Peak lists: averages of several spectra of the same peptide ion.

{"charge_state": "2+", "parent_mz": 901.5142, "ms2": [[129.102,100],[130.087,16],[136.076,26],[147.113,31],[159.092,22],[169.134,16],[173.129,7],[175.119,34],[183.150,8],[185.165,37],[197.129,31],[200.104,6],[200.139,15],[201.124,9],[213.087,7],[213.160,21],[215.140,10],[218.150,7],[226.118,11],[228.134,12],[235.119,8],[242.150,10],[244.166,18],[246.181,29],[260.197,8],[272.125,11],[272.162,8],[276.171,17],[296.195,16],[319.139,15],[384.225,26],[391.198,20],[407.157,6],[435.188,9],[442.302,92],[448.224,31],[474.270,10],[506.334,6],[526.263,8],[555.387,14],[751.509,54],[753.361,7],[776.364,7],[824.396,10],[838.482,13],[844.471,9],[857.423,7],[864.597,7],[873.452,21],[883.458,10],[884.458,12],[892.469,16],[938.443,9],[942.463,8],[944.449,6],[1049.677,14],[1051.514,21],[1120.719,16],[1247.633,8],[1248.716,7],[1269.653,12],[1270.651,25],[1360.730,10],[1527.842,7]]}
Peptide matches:
1) FKDYQAANIPVLPVVK	99%
Cleavages seen: 11 of 15 | Organism: Escherichia coli | Residues whose order the peaks leave open: F1-K2, Y4-Q5, P10-V11, P13-V14
Ions assigned: 129.102 -> y1-H2O | 130.087 -> y1-NH3 | 136.076 -> Imm-Y | 147.113 -> y1 | 246.181 -> y2 | 276.171 -> b2 | 296.195 -> int. PVV | 391.198 -> b3 | 407.157 -> int. DYQ | 442.302 -> y4 | 506.334 -> int. PVLPV | 526.263 -> b9++ | 555.387 -> y5 | 751.509 -> y7 | 753.361 -> b6 | 824.396 -> b7 | 864.597 -> y8 | 938.443 -> b8 | 1049.677 -> y10 | 1051.514 -> b9 | 1120.719 -> y11 | 1247.633 -> b11 | 1360.730 -> b12

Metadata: Sample origin: Escherichia coli. Fragmentation mode: HCD.